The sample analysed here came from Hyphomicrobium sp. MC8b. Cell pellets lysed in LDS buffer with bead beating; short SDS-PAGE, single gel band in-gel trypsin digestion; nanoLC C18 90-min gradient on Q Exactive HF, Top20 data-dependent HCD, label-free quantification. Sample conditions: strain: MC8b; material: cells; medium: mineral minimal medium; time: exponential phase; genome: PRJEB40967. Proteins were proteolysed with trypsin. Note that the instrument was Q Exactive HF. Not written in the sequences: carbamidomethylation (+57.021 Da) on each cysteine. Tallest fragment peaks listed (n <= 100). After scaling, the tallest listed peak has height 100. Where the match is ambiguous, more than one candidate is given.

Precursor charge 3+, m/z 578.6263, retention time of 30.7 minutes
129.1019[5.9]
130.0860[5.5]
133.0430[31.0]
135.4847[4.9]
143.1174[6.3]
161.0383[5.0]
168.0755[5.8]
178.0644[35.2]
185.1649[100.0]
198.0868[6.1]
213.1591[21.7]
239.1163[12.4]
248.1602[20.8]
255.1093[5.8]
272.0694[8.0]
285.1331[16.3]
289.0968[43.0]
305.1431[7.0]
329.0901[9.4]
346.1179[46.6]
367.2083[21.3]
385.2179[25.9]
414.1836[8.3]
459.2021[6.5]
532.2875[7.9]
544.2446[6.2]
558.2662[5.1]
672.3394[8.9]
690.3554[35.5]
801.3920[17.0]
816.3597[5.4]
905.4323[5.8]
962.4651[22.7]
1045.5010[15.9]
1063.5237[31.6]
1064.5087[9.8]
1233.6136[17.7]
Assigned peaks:
248.1602 y2
385.2179 y3
532.2875 y4
690.3554 y6
905.4323 y8
962.4651 y9
1063.5237 y10
1233.6136 y12
213.1591 b2
558.2662 b5
129.1019 y1-H2O
130.0860 y1-NH3
367.2083 y3-H2O
672.3394 y6-H2O
801.3920 y7-NH3
1045.5010 y10-H2O
185.1649 a2
285.1331 int(FH)
289.0968 int(CQ)
346.1179 int(CQG)
459.2021 int(ICQG)
133.0430 imm. C(cam)
ID: VICQGITGSQGTFHTK
P(correct): 0.99
Also possible: none close
Modifications: only the fixed ones | Chemical formula: C74H120N22O24S | Monoisotopic mass: 1732.8567 Da | Order not fixed by the main ion series: V1-I2, C3-Q4, S9-Q10, G11-T12, T15-K16